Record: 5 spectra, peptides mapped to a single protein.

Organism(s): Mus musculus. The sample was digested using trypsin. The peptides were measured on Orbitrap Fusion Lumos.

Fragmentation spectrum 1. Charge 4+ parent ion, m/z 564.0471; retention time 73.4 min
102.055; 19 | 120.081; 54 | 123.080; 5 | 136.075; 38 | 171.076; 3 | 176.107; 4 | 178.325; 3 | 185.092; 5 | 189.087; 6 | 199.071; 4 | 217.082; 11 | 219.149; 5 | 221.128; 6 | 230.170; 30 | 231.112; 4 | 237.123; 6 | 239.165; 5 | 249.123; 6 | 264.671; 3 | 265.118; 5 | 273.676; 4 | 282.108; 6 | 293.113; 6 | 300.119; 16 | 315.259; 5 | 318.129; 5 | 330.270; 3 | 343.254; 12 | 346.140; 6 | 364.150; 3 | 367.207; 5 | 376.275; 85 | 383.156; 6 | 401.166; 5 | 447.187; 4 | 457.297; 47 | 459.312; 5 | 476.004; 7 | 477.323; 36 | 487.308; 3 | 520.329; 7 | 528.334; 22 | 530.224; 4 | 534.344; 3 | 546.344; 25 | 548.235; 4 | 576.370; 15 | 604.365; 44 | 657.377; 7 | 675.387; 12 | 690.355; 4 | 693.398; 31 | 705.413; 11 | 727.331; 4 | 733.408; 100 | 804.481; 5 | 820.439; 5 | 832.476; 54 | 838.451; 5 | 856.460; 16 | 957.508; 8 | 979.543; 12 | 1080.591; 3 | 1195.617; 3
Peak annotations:
- y1+, 376.275
- y2+, 477.323
- y2++, 239.165
- y4+, 693.398
- y5+, 856.460
- y6+, 957.508
- b1+, 343.254
- b2+, 457.297
- b3+, 604.365
- b4+, 733.408
- b5+, 832.476
- b6+, 979.543
- b7+, 1080.591
- b8+, 1195.617
- y2-H2O+, 459.312
- y3-H2O+, 546.344
- y3-H2O++, 273.676
- y4-H2O+, 675.387
- y5-H2O+, 838.451
- a1+, 315.259
- a3+, 576.370
- a4+, 705.413
- a5+, 804.481
- internal ST-H2O, 171.076
- internal ST, 189.087
- internal TD-H2O, 199.071
- internal TD, 217.082
- internal FT-CO, 221.128
- internal FT-H2O, 231.112
- internal TY-CO, 237.123
- internal FT, 249.123
- internal TY, 265.118
- internal YE, 293.113
- internal TDT-H2O, 300.119
- internal TDT, 318.129
- internal FTD-H2O, 346.140
- internal FTD, 364.150
- Imm-E, 102.055
- Imm-F, 120.081
- Imm-Y, 136.075
- cleaved tag, 230.170
Best candidate: (tmt)-INFEVFTDTTYESTK(tmt)
Probability: 0.99

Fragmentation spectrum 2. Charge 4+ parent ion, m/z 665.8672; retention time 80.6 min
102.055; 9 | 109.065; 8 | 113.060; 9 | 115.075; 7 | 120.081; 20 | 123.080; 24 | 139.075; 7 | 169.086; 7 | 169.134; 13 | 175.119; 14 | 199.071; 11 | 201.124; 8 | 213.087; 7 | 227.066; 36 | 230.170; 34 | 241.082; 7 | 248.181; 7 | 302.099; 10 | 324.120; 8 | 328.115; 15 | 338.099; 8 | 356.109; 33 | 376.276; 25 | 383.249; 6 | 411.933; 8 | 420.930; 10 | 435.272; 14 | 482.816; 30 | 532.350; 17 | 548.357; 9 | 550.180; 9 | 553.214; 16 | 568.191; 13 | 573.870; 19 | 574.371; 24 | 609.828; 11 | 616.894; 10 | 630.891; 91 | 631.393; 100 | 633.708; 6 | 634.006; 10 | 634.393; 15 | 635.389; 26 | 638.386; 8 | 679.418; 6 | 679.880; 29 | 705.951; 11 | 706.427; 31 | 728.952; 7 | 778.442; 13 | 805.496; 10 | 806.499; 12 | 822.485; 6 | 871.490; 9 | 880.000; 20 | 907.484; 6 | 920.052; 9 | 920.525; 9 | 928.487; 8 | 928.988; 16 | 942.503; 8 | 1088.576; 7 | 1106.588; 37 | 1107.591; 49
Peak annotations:
- y1+, 175.119
- y3+, 435.272
- y4+, 548.357
- y5+, 635.389
- y6+, 706.427
- y7+, 805.496
- y8+, 920.525
- y10+, 1106.588
- b4++, 482.816
- b5++, 532.350
- b7++, 679.880
- b12++, 928.487
- y10-H2O+, 1088.576
- b6-H3PO4++, 573.870
- b7-H3PO4++, 630.891
- b8-H3PO4++, 679.418
- b9-H3PO4++, 728.952
- internal GED, 302.099
- Imm-E, 102.055
- Imm-F, 120.081
- cleaved tag, 230.170
- b6-H3PO4++ isotope, 574.371
- b7-H3PO4++ isotope, 631.393
- b12++ isotope, 928.988
- y10+ isotope, 1107.591
Best candidate: (tmt)-YTIK(tmt)VT(ph)NPVGEDVASIFLR
Probability: 0.98

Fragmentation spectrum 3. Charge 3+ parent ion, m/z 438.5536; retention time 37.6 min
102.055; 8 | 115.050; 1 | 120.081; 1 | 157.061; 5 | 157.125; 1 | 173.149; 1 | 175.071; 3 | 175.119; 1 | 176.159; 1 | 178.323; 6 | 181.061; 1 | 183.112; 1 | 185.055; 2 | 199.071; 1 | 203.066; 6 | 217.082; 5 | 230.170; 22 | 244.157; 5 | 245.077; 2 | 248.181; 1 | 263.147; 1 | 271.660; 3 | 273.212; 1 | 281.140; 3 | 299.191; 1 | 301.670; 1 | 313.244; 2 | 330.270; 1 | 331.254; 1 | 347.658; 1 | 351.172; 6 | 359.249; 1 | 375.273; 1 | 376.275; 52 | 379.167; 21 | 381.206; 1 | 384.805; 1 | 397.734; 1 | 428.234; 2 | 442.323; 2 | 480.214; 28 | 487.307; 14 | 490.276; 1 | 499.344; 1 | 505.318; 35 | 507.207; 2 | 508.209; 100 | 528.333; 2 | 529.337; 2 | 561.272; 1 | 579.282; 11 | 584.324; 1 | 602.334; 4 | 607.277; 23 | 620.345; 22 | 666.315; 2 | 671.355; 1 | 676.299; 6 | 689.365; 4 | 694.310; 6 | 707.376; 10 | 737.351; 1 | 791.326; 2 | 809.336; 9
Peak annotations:
- y1+, 376.275
- y2+, 505.318
- y3+, 620.345
- y4+, 707.376
- b1+, 379.167
- b2+, 508.209
- b3+, 607.277
- b4+, 694.310
- b5+, 809.336
- y1-NH3+, 359.249
- y2-H2O+, 487.307
- y2-H2O++, 244.157
- y3-H2O+, 602.334
- y3-H2O++, 301.670
- y4-H2O+, 689.365
- b4-H2O+, 676.299
- b5-H2O+, 791.326
- a1+, 351.172
- a2+, 480.214
- a3+, 579.282
- a4+, 666.315
- internal SD-CO, 175.071
- internal SD-H2O, 185.055
- internal SD, 203.066
- internal DE-CO, 217.082
- internal DE, 245.077
- Imm-E, 102.055
- cleaved tag, 230.170
Best candidate: (tmt)-C(mmts)EVSDEK(tmt)
Probability: 0.99

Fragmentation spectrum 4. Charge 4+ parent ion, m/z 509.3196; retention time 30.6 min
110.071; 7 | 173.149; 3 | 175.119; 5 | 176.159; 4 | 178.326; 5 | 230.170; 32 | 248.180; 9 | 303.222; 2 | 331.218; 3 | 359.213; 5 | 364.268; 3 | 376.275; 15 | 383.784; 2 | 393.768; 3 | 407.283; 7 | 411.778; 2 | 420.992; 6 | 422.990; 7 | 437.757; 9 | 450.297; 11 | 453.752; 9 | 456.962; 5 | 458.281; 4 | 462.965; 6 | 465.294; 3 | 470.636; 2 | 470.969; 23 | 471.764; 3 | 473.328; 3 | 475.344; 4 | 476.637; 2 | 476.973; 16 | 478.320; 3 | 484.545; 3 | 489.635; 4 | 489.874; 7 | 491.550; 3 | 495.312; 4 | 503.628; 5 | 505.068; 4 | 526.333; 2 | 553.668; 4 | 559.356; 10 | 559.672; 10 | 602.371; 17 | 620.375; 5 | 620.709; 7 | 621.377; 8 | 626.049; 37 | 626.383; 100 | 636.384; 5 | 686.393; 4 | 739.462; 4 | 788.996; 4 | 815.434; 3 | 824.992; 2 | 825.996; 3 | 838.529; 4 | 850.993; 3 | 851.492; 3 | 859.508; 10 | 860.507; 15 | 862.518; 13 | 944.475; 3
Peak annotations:
- y1+, 376.275
- y3+++, 364.268
- y4+++, 407.283
- y5+++, 450.297
- y6++, 739.462
- y7++, 788.996
- y7+++, 526.333
- y8++, 838.529
- y8+++, 559.356
- b1+, 359.213
- b2+, 458.281
- b4+, 686.393
- b5+, 815.434
- b6+, 944.475
- b8+++, 553.668
- a1+, 331.218
- p-NH3++++, 505.068
- cleaved tag, 230.170
Best candidate: (tmt)-EVVEEEK(tmt)K(tmt)K(tmt)
Probability: 0.99

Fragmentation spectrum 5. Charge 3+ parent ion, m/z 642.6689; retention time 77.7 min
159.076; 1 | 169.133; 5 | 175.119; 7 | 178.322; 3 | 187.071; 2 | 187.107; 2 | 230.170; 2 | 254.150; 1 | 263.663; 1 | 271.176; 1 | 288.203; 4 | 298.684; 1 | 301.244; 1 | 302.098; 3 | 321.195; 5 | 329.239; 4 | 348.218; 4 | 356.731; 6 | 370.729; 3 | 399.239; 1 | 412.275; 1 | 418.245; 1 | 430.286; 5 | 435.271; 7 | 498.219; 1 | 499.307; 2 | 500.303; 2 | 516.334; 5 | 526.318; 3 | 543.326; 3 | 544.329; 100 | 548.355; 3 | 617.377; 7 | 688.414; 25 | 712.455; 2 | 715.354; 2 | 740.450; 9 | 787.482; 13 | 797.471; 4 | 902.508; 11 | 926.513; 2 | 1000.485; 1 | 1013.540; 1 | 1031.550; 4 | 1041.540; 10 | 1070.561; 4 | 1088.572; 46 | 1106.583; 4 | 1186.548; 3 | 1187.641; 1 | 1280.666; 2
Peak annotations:
- y1+, 175.119
- y2+, 288.203
- y3+, 435.271
- y4+, 548.355
- y5+, 715.354
- y8+, 1000.485
- y10+, 1186.548
- b1+, 329.239
- b2+, 430.286
- b3+, 544.329
- b5+, 740.450
- b6+, 797.471
- b7+, 926.513
- b8+, 1041.540
- y2-NH3+, 271.176
- y3-NH3+, 418.245
- y5-H3PO4+, 617.377
- y6-H3PO4+, 688.414
- y7-H3PO4+, 787.482
- y8-H3PO4+, 902.508
- y9-H3PO4+, 1031.550
- y10-H3PO4+, 1088.572
- y11-H3PO4+, 1187.641
- b2-H2O+, 412.275
- b3-H2O+, 526.318
- b11-H3PO4+, 1280.666
- a1+, 301.244
- a3+, 516.334
- a5+, 712.455
- a8+, 1013.540
- internal GE-CO, 159.076
- internal GE, 187.071
- internal PVG, 254.150
- internal GED, 302.098
- internal PVGED, 498.219
- cleaved tag, 230.170
Best candidate: (tmt)-VTNPVGEDVAS(ph)IFLR
Probability: 0.99

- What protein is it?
  Myosin-binding protein C, fast-type (Mybpc2, Q5XKE0).

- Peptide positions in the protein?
  EVVEEEKKK (188-196), CEVSDEK (455-461), YTIKVTNPVGEDVASIFLR (611-629), VTNPVGEDVASIFLR (615-629), INFEVFTDTTYESTK (683-697).

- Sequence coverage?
  They account for 50 of the protein's 1136 residues (4%).